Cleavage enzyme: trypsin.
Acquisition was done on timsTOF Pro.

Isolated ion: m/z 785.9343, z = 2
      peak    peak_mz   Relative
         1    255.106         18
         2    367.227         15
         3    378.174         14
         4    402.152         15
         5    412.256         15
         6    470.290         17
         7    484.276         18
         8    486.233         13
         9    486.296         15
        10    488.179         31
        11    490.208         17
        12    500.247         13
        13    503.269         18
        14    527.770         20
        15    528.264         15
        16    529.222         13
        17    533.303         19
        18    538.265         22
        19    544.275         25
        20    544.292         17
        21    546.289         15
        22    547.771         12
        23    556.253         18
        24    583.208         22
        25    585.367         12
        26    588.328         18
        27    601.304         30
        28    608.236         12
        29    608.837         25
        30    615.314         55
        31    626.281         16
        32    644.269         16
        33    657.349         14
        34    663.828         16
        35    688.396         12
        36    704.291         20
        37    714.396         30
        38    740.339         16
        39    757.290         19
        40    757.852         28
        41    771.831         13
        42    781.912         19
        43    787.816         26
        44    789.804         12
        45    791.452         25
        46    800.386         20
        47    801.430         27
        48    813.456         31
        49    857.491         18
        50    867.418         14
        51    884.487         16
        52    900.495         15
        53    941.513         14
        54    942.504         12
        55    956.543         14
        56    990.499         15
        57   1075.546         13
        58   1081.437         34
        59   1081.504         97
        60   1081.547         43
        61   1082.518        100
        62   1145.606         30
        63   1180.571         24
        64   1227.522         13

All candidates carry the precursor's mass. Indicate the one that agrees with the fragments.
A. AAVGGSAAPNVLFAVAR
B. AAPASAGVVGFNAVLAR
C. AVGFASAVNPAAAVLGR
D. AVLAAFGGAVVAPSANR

Choice D, AVLAAFGGAVVAPSANR. b and y ions that find a matching peak: 0 for A, 0 for B, 0 for C and 10 for D.

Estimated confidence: secure, 99%
Assignments: y5 544.292, y13^2 608.837, y6 615.314, y7 714.396, y8 813.456, b10 857.491, y9 884.487, y10 941.513, b11 956.543, y12 1145.606